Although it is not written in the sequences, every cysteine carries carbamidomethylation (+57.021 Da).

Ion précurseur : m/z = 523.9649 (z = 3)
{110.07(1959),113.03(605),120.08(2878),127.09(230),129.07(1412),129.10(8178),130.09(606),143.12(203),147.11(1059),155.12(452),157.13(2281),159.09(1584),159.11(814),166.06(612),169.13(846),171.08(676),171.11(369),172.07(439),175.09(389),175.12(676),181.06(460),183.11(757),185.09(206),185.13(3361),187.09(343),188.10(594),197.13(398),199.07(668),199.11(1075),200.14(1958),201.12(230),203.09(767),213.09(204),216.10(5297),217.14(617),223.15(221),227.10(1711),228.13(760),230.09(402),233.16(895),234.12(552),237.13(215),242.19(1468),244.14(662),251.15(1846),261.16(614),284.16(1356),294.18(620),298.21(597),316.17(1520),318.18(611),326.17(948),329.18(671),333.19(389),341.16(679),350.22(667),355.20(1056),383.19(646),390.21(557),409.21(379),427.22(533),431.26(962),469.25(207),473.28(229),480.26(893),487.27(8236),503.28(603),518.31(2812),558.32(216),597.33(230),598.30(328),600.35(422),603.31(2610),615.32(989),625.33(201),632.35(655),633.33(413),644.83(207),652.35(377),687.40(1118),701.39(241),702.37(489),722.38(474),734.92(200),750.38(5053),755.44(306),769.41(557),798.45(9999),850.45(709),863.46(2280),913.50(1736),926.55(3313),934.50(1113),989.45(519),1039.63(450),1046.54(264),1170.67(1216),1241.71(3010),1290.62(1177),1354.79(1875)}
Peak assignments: 147.11 (y1), 333.19 (y2), 390.21 (y3), 487.27 (y4), 244.14 (y4(2+)), 600.35 (y5), 701.39 (y6), 798.45 (y7), 926.55 (y8), 1039.63 (y9), 1170.67 (y10), 1241.71 (y11), 1354.79 (y12), 734.92 (y13(2+)), 216.10 (b2), 329.18 (b3), 129.10 (y1-H2O), 130.09 (y1-NH3), 316.17 (y2-NH3), 469.25 (y4-H2O), 199.07 (b2-NH3), 383.19 (b4-NH3), 188.10 (a2), 341.16 (internal PGW), 652.35 (internal PTIPGW), 159.09 (imm(W))
Possible identities:
* TNLAMLKPTIPGWK - 99%
PTMs: none; Error: -1.3 ppm; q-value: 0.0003; Order not shown by the fragments: none

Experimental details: The sample analysed here came from Nematostella vectensis. The peptides come from proteins digested with trypsin. Mass spectrometer: Q Exactive. Fragment peaks have been charge-reduced to 1+ wherever their charge could be determined.